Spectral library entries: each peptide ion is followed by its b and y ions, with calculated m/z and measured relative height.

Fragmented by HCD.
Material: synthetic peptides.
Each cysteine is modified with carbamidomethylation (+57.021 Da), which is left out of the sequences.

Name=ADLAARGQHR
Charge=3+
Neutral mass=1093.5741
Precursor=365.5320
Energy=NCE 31
175.119 (350) "y1"
187.071 (110) "b2"
300.155 (30) "b3"
312.178 (30) "y2"
327.183 (20) "y5^2"
362.702 (230) "y6^2"
398.220 (790) "y7^2"
440.236 (10) "y3"
454.762 (1000) "y8^2"
497.258 (120) "y4"
512.276 (600) "y9^2"
//

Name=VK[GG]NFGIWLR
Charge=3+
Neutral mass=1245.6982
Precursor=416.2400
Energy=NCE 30
175.119 (220) "y1"
237.645 (40) "y3^2"
288.203 (200) "y2"
302.166 (20) "b4^2"
330.677 (10) "b5^2"
342.214 (30) "b2"
456.257 (100) "b3"
474.282 (1000) "y3"
587.366 (180) "y4"
603.325 (40) "b4"
644.388 (180) "y5"
660.346 (190) "b5"
773.430 (20) "b6"
791.456 (30) "y6"
905.499 (20) "y7"
//

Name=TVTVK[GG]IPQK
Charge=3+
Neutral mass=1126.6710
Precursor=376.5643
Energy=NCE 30
147.113 (100) "y1"
186.616 (30) "y3^2"
201.123 (340) "b2"
275.171 (70) "y2"
302.171 (50) "b3"
364.227 (20) "y5^2"
372.224 (1000) "y3"
401.239 (10) "b4"
413.761 (20) "y6^2"
485.308 (150) "y4"
643.377 (10) "b5"
727.446 (170) "y5"
826.515 (20) "y6"
//

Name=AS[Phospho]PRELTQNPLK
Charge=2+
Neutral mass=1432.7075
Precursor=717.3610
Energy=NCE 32
147.113 (380) "y1"
260.197 (120) "y2"
357.250 (840) "y3"
471.293 (160) "y4"
598.343 (1000) "y10^2"
599.351 (40) "y5"
700.399 (110) "y6"
813.483 (50) "y7"
942.525 (70) "y8"
1077.472 (70) "b9"
//

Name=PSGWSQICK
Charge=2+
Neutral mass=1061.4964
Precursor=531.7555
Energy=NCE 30
147.113 (140) "y1"
185.092 (300) "b2"
242.114 (100) "b3"
307.143 (380) "y2"
411.202 (10) "y6^2"
420.228 (150) "y3"
428.193 (70) "b4"
483.229 (10) "y8^2"
515.225 (30) "b5"
548.286 (80) "y4"
635.318 (380) "y5"
643.283 (100) "b6"
756.367 (70) "b7"
821.397 (120) "y6"
878.419 (650) "y7"
916.398 (10) "b8"
965.451 (1000) "y8"
//

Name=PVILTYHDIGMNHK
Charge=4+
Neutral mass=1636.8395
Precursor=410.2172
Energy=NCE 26
147.113 (407) "y1"
197.128 (519) "b2"
284.172 (333) "y2"
293.642 (74) "y5^2"
310.213 (296) "b3"
317.820 (148) "y8^3"
350.184 (37) "y6^2"
398.215 (259) "y3"
412.737 (74) "b7^2"
423.297 (111) "b4"
470.250 (185) "b8^2"
476.227 (519) "y8^2"
529.255 (37) "y4"
555.303 (185) "b10^2"
557.759 (333) "y9^2"
586.277 (444) "y5"
608.282 (778) "y10^2"
664.824 (1000) "y11^2"
699.361 (148) "y6"
721.366 (185) "y12^2"
814.388 (259) "y7"
951.447 (37) "y8"
//

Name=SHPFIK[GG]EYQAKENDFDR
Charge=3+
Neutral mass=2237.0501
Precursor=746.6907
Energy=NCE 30
175.119 (110) "y1"
225.098 (900) "b2"
290.146 (20) "y2"
322.151 (20) "b3"
437.214 (110) "y3"
462.215 (20) "y7^2"
497.733 (20) "y8^2"
552.241 (20) "y4"
582.303 (30) "b5"
666.284 (70) "y5"
707.815 (20) "y11^2"
795.327 (130) "y6"
828.884 (110) "y12^2"
885.426 (130) "y13^2"
923.422 (90) "y7"
953.484 (20) "b7"
958.961 (100) "y14^2"
994.459 (110) "y8"
1007.487 (1000) "y15^2"
1122.517 (50) "y9"
1285.581 (60) "y10"
1414.623 (60) "y11"
//

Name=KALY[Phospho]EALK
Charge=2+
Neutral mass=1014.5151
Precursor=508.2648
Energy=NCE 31
147.113 (410) "y1"
200.139 (70) "b2"
260.197 (130) "y2"
313.223 (60) "b3"
331.234 (120) "y3"
408.699 (30) "y6^2"
460.277 (80) "y4"
556.253 (40) "b4"
685.296 (110) "b5"
703.306 (230) "y5"
756.333 (260) "b6"
816.390 (600) "y6"
869.417 (200) "b7"
887.427 (1000) "y7"
//

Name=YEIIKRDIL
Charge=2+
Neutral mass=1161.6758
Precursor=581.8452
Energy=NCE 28
132.102 (30) "y1"
245.186 (40) "y2"
293.113 (1000) "b2"
379.250 (80) "y6^2"
406.197 (320) "b3"
435.792 (630) "y7^2"
459.756 (240) "b7^2"
500.314 (350) "y8^2"
516.298 (400) "b8^2"
519.281 (30) "b4"
644.409 (540) "y5"
757.493 (800) "y6"
870.577 (790) "y7"
918.504 (120) "b7"
999.620 (170) "y8"
1031.588 (30) "b8"
//

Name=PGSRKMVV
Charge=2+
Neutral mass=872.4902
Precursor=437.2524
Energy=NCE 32
118.086 (170) "y1"
155.081 (80) "b2"
217.155 (170) "y2"
263.658 (30) "b5^2"
329.179 (440) "b6^2"
378.713 (1000) "b7^2"
388.726 (60) "y7^2"
398.215 (60) "b4"
526.310 (180) "b5"
657.350 (480) "b6"
719.423 (150) "y6"
756.419 (170) "b7"
776.445 (890) "y7"
//

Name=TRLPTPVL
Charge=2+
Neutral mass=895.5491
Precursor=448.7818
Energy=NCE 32
132.102 (190) "y1"
231.170 (20) "y2"
234.650 (10) "b4^2"
258.156 (40) "b2"
285.174 (50) "b5^2"
328.223 (80) "y3"
333.700 (140) "b6^2"
371.240 (90) "b3"
383.235 (20) "b7^2"
468.293 (20) "b4"
526.324 (40) "y5"
569.341 (1000) "b5"
666.393 (10) "b6"
765.462 (250) "b7"
//

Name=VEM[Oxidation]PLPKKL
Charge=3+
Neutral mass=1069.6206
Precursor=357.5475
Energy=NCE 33
132.102 (90) "y1"
229.118 (110) "b2"
243.176 (100) "y4^2"
260.197 (610) "y2"
348.244 (120) "y6^2"
376.154 (150) "b3"
388.292 (130) "y3"
421.762 (40) "y7^2"
473.206 (20) "b4"
485.345 (1000) "y4"
486.283 (20) "y8^2"
598.429 (100) "y5"
695.481 (350) "y6"
//

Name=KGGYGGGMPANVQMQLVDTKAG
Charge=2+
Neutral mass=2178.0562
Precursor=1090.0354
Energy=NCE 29
186.124 (24) "b2"
275.171 (268) "y3"
376.219 (512) "y4"
406.208 (73) "b4"
463.230 (49) "b5"
491.246 (317) "y5"
495.727 (49) "b11^2"
520.251 (73) "b6"
545.261 (146) "b12^2"
577.273 (98) "b7"
590.314 (171) "y6"
609.290 (195) "b13^2"
674.810 (146) "b14^2"
703.398 (146) "y7"
708.313 (1000) "b8"
738.840 (195) "b15^2"
795.382 (219) "b16^2"
805.366 (49) "b9"
831.457 (98) "y8"
844.916 (49) "b17^2"
876.403 (171) "b10"
902.429 (49) "b18^2"
952.953 (73) "b19^2"
962.498 (146) "y9"
990.446 (171) "b11"
997.477 (49) "y20^2"
1017.001 (73) "b20^2"
1025.988 (49) "y21^2"
1052.519 (366) "b21^2"
1189.625 (49) "y11"
1217.573 (195) "b13"
1303.667 (49) "y12"
1348.614 (122) "b14"
1471.757 (146) "y14"
1476.672 (73) "b15"
//